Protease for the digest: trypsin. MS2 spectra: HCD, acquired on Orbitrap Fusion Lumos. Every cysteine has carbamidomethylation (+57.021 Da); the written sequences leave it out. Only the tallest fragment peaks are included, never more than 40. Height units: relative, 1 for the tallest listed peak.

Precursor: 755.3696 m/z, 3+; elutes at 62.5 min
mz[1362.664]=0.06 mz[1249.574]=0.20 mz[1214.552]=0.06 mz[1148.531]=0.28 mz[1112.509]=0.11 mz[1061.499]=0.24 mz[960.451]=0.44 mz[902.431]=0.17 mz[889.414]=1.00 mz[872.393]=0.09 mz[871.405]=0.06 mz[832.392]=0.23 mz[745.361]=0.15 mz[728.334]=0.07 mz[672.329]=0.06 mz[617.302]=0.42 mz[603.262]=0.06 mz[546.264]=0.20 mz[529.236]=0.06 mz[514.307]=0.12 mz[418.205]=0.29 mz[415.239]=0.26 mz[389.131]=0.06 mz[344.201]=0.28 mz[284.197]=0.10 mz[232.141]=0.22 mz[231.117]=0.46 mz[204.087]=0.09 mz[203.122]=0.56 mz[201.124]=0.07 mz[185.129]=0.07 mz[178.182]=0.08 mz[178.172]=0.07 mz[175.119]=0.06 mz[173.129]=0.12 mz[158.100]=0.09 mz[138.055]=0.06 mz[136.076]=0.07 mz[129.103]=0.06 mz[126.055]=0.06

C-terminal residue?
The residue is arginine (R).

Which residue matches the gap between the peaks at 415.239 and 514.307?
A residue mass of 99.068, that of valine (V), matches the observed gap of 99.068.

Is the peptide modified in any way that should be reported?
No reportable modification.

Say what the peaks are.
| m/z | ion |
|---|---|
| 175.12 | y1 |
| 232.14 | y2 |
| 418.21 | y4 |
| 546.26 | y5 |
| 617.30 | y6 |
| 745.36 | y7 |
| 832.39 | y8 |
| 889.41 | y9 |
| 960.45 | y10 |
| 1061.50 | y11 |
| 1148.53 | y12 |
| 1249.57 | y13 |
| 1362.66 | y14 |
| 231.12 | b2 |
| 344.20 | b3 |
| 415.24 | b4 |
| 514.31 | b5 |
| 902.43 | b9 |
| 529.24 | y5-NH3 |
| 728.33 | y7-NH3 |
| 871.41 | y9-H2O |
| 872.39 | y9-NH3 |
| 203.12 | a2 |
| 185.13 | internal-LA |
| 284.20 | internal-VLA |
| 389.13 | internal-SDGE |

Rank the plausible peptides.
MVLAVSDGELTSTAGSQAQGEGR (prob. 99%)